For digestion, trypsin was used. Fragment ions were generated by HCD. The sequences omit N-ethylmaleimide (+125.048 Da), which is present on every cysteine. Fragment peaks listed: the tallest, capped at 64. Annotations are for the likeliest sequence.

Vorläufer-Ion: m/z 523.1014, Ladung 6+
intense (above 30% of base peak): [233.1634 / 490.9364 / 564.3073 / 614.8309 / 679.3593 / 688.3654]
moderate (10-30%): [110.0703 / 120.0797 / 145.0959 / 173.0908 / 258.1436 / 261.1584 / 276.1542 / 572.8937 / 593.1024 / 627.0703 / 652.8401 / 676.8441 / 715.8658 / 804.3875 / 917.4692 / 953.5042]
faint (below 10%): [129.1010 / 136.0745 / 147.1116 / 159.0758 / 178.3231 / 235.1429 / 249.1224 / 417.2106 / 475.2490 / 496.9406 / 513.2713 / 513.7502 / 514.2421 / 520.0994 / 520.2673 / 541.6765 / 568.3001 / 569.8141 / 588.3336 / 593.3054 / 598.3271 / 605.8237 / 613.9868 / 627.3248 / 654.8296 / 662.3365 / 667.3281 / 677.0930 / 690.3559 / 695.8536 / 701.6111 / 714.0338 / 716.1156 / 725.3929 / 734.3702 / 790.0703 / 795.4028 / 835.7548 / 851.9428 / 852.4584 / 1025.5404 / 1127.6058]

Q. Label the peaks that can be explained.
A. 110.0703: H immonium | 129.1010: y1-18 | 145.0959: a2 | 147.1116: y1 | 173.0908: b2 | 258.1436: y2-18 | 276.1542: y2 | 475.2490: y4 | 513.2713: y10(2+) | 520.0994: precursor-18(6+) | 520.2673: precursor-17(6+) | 568.3001: y16(3+) | 569.8141: y11(2+) | 588.3336: y5 | 613.9868: y17(3+) | 627.3248: y12(2+) | 690.3559: y20(3+) | 695.8536: y13(2+) | 714.0338: y21(3+) | 725.3929: y6 | 790.0703: y23(3+) | 795.4028: y15(2+) | 835.7548: y24(3+) | 851.9428: y16(2+) | 1025.5404: y10

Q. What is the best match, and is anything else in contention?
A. TATGVAQHDIASAAHLAQHDIASAAHLAQEK
Probability: 0.99

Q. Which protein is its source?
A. BY PROTMAP: gi|342319849|gb|EGU11794.1| MPU1p [Rhodotorula glutinis ATCC 204091] (FGENESH: predicted gene_3.217, A0A0K3CBJ3, Rhodotorula toruloides), residues 275 to 305; the same sequence is also encoded elsewhere (other genes: 1).

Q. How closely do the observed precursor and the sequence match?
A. m/z (calc) = 523.1023; error = -1.7 ppm.

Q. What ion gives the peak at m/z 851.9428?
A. m/z 851.9428 is y16(2+): the last 16 residues (LAQHDIASAAHLAQEK), charge 2+.

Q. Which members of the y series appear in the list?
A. y1, y2, y4, y5, y6, y10, y11, y12, y13, y15, y16, y17, y20, y21, y23 and y24.